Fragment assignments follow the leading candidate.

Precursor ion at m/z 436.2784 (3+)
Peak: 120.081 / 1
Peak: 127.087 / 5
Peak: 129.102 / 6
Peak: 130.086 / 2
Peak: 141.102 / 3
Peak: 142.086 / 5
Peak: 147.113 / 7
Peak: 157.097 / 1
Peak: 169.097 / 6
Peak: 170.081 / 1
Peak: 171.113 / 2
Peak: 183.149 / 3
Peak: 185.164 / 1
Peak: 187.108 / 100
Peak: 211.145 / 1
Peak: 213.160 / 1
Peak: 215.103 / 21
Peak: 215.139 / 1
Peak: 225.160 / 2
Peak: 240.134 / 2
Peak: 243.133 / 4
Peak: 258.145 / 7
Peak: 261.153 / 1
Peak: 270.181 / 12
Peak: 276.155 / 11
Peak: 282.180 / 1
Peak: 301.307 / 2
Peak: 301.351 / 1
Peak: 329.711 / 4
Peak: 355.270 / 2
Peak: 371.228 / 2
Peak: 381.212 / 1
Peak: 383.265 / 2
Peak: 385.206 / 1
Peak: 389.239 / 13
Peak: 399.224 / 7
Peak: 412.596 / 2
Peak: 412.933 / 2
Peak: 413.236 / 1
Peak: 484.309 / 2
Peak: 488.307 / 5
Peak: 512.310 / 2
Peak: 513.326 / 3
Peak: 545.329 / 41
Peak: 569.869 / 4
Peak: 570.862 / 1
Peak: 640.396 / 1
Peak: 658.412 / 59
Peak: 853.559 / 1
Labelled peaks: 147.113 y1 +K | 261.153 y2 +N | 853.559 y7 | 513.326 y9++ +AT | 569.869 y10++ +L | 412.596 y11+++ +P | 169.097 b2 +AP | 282.180 b3 +L | 129.102 y1-H2O | 130.086 y1-NH3 | 141.102 a2 | 412.933 y11+++ isotope
Likeliest peptide: APLATPRLLINK (high)
Formula: C60H107N17O15 | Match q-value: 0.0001 | Source protein: NAD-dependent protein deacetylase sirtuin-2 (Sirt2, Q8VDQ8) | Organism: Mus musculus | Observed mass: 1305.813 Da
Further peaks fit a co-eluting peptide: DVIGVLEK, charge 2, m/z 436.76; its peaks: 215.103 b2 | 276.155 y2 | 385.206 b4 | 389.239 y3 | 488.307 y4 | 545.329 y5 | 658.412 y6

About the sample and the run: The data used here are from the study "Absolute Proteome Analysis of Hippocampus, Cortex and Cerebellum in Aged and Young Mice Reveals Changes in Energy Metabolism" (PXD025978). Source species: Mus musculus. Sample details: strain: C57BL/10J; extract: SDS lysate, MED FASP LysC and trypsin digest. The digest was prepared with trypsin. Run on Q Exactive HF, fragmented with HCD.